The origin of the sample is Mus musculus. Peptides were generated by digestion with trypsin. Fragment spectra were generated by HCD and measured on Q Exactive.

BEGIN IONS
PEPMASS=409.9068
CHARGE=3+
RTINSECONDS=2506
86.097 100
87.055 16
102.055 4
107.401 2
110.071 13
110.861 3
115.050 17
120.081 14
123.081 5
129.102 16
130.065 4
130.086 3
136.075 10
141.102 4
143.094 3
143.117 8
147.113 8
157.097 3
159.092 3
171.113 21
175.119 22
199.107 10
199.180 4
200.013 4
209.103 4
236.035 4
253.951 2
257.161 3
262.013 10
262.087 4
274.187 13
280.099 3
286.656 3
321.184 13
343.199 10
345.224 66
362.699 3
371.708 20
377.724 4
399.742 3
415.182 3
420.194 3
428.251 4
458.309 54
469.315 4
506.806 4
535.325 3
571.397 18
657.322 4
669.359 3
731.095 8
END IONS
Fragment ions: 175.119: y1 +R, 274.187: y2 +V, 345.224: y3 +A, 458.309: y4 +L, 571.397: y5 +L, 199.107: b2 +TP, 415.182: b4 +SE, 657.322: b5 +K[+114.0429], 257.161: y2-NH3, 171.113: a2, 469.315: internal K[+114.0429]LL, 669.359: internal PSEK[+114.0429]L, 86.097: imm L/I, 102.055: imm E
Peptide matches:
1) TPSEK[+114.0429]LLAVR (secure, 99%)
Mods: a diglycine remnant of ubiquitin on K5 | Calculated monoisotopic mass: 1226.6983 Da | Mass error: +0.2 ppm | Intensity explained: 58% | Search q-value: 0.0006 | Taxon: Mus musculus | Order not shown by the fragments: T1-P2, S3-E4